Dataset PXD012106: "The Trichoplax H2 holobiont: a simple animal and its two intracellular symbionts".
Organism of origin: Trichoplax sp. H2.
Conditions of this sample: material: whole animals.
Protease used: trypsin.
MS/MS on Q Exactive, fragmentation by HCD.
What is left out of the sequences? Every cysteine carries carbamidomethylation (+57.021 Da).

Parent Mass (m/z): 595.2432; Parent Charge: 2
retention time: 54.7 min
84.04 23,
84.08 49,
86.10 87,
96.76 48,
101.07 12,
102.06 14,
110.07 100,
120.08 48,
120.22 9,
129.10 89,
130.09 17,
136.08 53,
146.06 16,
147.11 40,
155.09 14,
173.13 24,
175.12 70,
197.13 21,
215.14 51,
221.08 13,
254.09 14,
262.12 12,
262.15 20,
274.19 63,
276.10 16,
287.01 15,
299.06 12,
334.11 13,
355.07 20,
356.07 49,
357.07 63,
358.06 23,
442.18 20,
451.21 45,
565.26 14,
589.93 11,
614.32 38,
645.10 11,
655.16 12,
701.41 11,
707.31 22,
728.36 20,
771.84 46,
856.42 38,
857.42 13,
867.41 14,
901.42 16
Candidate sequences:
#1 DAM[+15.9949]QYTSDSR 0.90
Modifications: oxidation on M3; Chemical formula: C46H72N14O21S; Cleavages seen: 4 of 9; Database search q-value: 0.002; Source protein: Clathrin heavy chain (TRIADDRAFT_51044, B3SAN9); Protein positions: 1538-1547; Neutral mass: 1188.472 Da
Assignments:
84.04 23 [Q-NH3 immonium],
84.08 49 [?],
86.10 87 [?],
96.76 48 [?],
101.07 12 [Q immonium],
102.06 14 [?],
110.07 100 [?],
120.08 48 [?],
120.22 9 [?],
129.10 89 [?],
130.09 17 [?],
136.08 53 [Y immonium],
146.06 16 [?],
147.11 40 [?],
155.09 14 [?],
173.13 24 [?],
175.12 70 [y1],
197.13 21 [?],
215.14 51 [?],
221.08 13 [?],
254.09 14 [?],
262.12 12 [?],
262.15 20 [y2],
274.19 63 [?],
276.10 16 [?],
287.01 15 [?],
299.06 12 [?],
334.11 13 [b3],
355.07 20 [?],
356.07 49 [?],
357.07 63 [?],
358.06 23 [?],
442.18 20 [?],
451.21 45 [?],
565.26 14 [y5],
589.93 11 [?],
614.32 38 [?],
645.10 11 [?],
655.16 12 [?],
701.41 11 [?],
707.31 22 [?],
728.36 20 [?],
771.84 46 [?],
856.42 38 [?],
857.42 13 [?],
867.41 14 [?],
901.42 16 [?]